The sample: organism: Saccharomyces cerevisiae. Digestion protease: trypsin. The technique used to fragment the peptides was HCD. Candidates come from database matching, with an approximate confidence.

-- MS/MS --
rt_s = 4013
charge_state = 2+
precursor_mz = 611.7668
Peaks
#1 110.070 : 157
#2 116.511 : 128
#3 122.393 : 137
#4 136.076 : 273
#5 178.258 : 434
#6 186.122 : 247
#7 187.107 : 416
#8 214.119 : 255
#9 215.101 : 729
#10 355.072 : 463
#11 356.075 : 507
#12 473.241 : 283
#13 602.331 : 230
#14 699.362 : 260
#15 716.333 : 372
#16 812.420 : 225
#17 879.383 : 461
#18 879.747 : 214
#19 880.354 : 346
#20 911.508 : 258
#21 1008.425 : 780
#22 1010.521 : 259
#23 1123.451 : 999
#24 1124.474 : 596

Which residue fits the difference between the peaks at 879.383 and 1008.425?
The match is glutamate (E): gap 129.042, residue mass 129.043.

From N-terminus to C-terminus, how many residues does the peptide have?
It has 9 residues.

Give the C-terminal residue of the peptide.
K (lysine).

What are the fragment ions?
473.241 [y3] | 879.383 [y6] | 1008.425 [y7] | 1123.451 [y8] | 215.101 [b2] | 187.107 [a2] | 136.076 [imm(Y)]

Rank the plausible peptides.
VDEYDQYYK
Conf.: high, 99%
Next best: none

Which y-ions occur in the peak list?
y3, y6, y7 and y8.

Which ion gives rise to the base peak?
The signal at m/z 1123.451 corresponds to y8, namely the last 8 residues (DEYDQYYK), charge 1+.

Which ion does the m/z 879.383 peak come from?
The peak at m/z 879.383 belongs to y6, i.e. the last 6 residues (YDQYYK), charge 1+.

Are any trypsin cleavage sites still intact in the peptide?
No missed sites.